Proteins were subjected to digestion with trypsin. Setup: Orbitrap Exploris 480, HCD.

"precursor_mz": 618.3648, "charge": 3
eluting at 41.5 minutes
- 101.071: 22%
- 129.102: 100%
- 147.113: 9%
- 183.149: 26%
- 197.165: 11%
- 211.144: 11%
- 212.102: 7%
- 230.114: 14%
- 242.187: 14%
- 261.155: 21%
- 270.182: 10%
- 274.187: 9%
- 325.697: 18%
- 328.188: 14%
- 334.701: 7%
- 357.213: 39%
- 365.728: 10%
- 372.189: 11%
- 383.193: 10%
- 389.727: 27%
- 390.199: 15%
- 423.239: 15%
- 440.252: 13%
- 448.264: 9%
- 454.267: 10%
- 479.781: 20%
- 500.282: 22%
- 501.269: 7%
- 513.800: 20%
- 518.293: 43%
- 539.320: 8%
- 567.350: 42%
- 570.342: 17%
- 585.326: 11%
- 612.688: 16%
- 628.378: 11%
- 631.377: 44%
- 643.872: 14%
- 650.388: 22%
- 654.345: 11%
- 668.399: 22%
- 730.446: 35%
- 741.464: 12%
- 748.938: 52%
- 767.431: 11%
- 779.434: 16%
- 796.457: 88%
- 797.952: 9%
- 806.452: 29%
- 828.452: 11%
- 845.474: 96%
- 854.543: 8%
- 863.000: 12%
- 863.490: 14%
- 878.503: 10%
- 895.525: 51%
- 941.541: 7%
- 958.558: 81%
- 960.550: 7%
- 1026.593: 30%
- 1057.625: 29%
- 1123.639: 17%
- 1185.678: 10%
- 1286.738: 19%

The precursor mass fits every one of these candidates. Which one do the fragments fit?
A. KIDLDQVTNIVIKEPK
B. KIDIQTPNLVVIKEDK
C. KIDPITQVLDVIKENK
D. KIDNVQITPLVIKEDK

(C)
b and y ions that find a matching peak: 7 for A, 9 for B, 28 for C and 6 for D.

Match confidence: 99%
Explained peaks: y1 at 147.113; y2 at 261.155; y3 at 390.199; y4 at 518.293; y5 at 631.377; y6 at 730.446; y6²⁺ at 365.728; y7 at 845.474; y7²⁺ at 423.239; y8 at 958.558; y8²⁺ at 479.781; y9 at 1057.625; y10 at 1185.678; y11 at 1286.738; y11²⁺ at 643.872; y13²⁺ at 748.938; y14²⁺ at 806.452; y15²⁺ at 863.000; b2 at 242.187; b3 at 357.213; b4 at 454.267; b5 at 567.350; b6 at 668.399; b6²⁺ at 334.701; b7 at 796.457; b8 at 895.525; b8²⁺ at 448.264; b10 at 1123.639; y1-H2O at 129.102; y3-H2O at 372.189; y4-H2O at 500.282; y4-NH3 at 501.269; y7-NH3 at 828.452; y8-NH3 at 941.541; b6-H2O at 650.388; b6-H2O²⁺ at 325.697; b7-NH3 at 779.434; b7-H2O²⁺ at 389.727; b8-NH3 at 878.503; precursor-NH3³⁺ at 612.688; int(PI-CO) at 183.149; int(PI) at 211.144; int(TQ-H2O) at 212.102; int(TQ) at 230.114; int(VLD) at 328.188; int(PITQ) at 440.252; int(PITQV) at 539.320; immonium Q at 101.071